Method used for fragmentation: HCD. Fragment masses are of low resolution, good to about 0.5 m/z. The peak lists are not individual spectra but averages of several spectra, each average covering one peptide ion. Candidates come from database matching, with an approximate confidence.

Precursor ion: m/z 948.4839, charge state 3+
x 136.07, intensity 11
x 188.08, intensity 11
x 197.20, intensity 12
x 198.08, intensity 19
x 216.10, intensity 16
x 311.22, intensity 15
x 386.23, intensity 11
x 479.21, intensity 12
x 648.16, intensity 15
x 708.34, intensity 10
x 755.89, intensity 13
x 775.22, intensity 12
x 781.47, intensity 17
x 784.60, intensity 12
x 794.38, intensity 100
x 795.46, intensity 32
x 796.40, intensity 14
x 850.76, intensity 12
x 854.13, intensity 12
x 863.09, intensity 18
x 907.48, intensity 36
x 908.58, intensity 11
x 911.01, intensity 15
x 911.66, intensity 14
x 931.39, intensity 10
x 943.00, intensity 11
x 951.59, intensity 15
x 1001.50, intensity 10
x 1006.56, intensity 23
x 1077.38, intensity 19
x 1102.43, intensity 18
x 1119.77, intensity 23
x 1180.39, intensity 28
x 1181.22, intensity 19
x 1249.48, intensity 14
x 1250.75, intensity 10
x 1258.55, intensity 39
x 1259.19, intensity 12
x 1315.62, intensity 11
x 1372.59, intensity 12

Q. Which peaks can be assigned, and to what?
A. 794.38 is y7; 1258.55 is y23^2+; 907.48 is y8; 795.46 is y7 M+1; 1180.39 is y21^2+; 1119.77 is y10; 1006.56 is y9; 198.08 is b2-18; 863.09 is b16^2+; 1102.43 is y19^2+; 781.47 is b15^2+; 216.10 is b2; 311.22 is b3-18; 479.21 is y4; 854.13 is b16-18^2+; 386.23 is b4; 908.58 is y8 M+1; 136.07 is Imm-Y; 188.08 is a2

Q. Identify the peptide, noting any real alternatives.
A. NTIGVGVNRPGC[+45.9877]FAEYLVIPAFNAFK
Conf.: 99%

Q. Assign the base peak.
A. It is y7 at m/z 794.38: the last 7 residues (PAFNAFK), charge 1+.

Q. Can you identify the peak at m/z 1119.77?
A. At m/z 1119.77 the ion is y10, which denotes the last 10 residues (LVIPAFNAFK), charge 1+.

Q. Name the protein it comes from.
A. L-threonine 3-dehydrogenase (tdh, P07913), residues 109 to 134.